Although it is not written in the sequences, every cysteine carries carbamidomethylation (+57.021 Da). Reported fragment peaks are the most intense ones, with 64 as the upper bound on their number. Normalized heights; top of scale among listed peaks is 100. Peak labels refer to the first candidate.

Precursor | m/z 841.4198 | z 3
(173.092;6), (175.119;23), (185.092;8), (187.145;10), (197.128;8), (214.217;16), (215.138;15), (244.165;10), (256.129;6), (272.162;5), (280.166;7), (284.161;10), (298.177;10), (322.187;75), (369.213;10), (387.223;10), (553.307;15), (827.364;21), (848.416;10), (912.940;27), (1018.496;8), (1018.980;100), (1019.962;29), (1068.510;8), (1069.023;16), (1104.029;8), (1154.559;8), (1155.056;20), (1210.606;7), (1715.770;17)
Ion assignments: 175.119 = y1 +R, 322.187 = y2 +F, 827.364 = y6, 848.416 = y13 2+, 912.940 = y14 2+ +E, 1018.980 = y16 2+ +PN(deam), 1068.510 = y17 2+ +V, 1104.029 = y18 2+ +A, 1154.559 = y19 2+ +T, 215.138 = b2 +LT, 387.223 = b4 +TA, 197.128 = b2-H2O, 298.177 = b3-H2O, 369.213 = b4-H2O, 187.145 = a2, 173.092 = TA internal, 272.162 = TAV internal, 1155.056 = y19 2+ isotope
Peptide: LTTAVPN(deam)ELRIELEDFENDFR (90%)
Monoisotopic mass: 2521.2336 Da
Bond coverage: 9 of 20
From protein: Fibrinogen C-terminal domain-containing protein (DPMN_008971, A0A9D4RXT6)
Position in protein: 228-248
Taxon: Dreissena polymorpha
Measured neutral mass: 2521.238 Da
Residues whose order the peaks leave open: L1-T2, P6-N7, L9-D15, F16-D19

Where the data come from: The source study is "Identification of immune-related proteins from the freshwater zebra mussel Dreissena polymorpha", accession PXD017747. The sample originates from Dreissena polymorpha. Enzymatic digestion was performed using trypsin. Analysis was carried out on Q Exactive HF.